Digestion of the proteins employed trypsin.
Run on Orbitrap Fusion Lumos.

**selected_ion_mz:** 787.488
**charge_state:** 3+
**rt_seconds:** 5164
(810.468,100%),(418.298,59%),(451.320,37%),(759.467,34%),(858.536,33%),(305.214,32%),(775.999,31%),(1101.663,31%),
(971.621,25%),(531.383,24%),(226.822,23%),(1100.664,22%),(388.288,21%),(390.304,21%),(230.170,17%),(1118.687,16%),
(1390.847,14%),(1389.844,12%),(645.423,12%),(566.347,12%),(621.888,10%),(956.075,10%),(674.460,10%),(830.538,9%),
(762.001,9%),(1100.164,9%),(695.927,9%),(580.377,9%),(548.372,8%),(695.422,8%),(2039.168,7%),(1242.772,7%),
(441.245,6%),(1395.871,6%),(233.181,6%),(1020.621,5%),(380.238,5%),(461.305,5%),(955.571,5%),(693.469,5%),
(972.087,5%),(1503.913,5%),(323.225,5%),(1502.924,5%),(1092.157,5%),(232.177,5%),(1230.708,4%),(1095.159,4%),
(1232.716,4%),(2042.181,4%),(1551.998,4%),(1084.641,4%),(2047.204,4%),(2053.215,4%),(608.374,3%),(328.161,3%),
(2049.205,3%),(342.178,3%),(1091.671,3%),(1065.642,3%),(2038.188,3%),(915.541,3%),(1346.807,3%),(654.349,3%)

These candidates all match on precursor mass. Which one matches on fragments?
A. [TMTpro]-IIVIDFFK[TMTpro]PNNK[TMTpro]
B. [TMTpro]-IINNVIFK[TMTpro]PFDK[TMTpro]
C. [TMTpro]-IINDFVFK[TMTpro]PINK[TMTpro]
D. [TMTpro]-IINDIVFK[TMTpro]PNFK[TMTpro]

B
Matched b and y ions by option: 7 for A, 19 for B, 8 for C and 9 for D.

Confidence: 99%
Ions assigned:
whole tag: 305.214
internal-NNV: 328.161
internal-INN: 342.178
a1: 390.304
b1: 418.298
internal-INNV: 441.245
y1: 451.320
b2: 531.383
y2: 566.347
internal-FK[TMTpro]: 580.377
y5²⁺: 621.888
b3: 645.423
y6²⁺: 695.422
y6²⁺ M+1: 695.927
b4: 759.467
b8²⁺: 775.999
y4: 810.468
a5: 830.538
b5: 858.536
y10²⁺: 915.541
b11²⁺: 955.571
b11²⁺ M+1: 956.075
b6: 971.621
y11²⁺: 972.087
b7-NH3: 1101.663
b7: 1118.687
y5: 1242.772
y6: 1389.844
y6 M+1: 1390.847
y7: 1502.924